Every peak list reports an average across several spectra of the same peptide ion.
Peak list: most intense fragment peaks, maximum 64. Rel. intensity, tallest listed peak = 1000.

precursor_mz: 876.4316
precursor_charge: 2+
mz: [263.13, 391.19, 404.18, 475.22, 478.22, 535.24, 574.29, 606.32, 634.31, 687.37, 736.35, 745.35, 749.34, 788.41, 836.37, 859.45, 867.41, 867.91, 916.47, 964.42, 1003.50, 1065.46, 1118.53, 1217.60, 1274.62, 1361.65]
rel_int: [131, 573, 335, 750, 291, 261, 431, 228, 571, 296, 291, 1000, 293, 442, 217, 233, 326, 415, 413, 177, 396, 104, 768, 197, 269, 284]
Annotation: y4 at 404.18; y5 +A at 475.22; y6 +V at 574.29; y7 +L at 687.37; y8 +T at 788.41; y9 +A at 859.45; y10 +G at 916.47; y11 +S at 1003.50; y12 +D at 1118.53; y13 +V at 1217.60; y14 +G at 1274.62; y15 +S at 1361.65; y16 2+ +Q at 745.35; b2 +YV at 263.13; b3 +Q at 391.19; b4 +S at 478.22; b5 +G at 535.24; b6 +V at 634.31; b7 +D at 749.34; b8 +S at 836.37; b10 +GA at 964.42; b11 +T at 1065.46; y16-H2O 2+ at 736.35; a6 at 606.32; parent-H2O 2+ at 867.41; parent-NH3 2+ at 867.91
Match: YVQSGVDSGATLVAGGDR 99%
Modified residues: none
Chemical formula: C73H118N22O28
Theoretical neutral mass: 1750.8486 Da
Share of listed intensity explained: 100%
Order not fixed by the main ion series: Y1-V2, G15-R18

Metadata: Source species: Zea mays. The experiment used CID for fragmentation.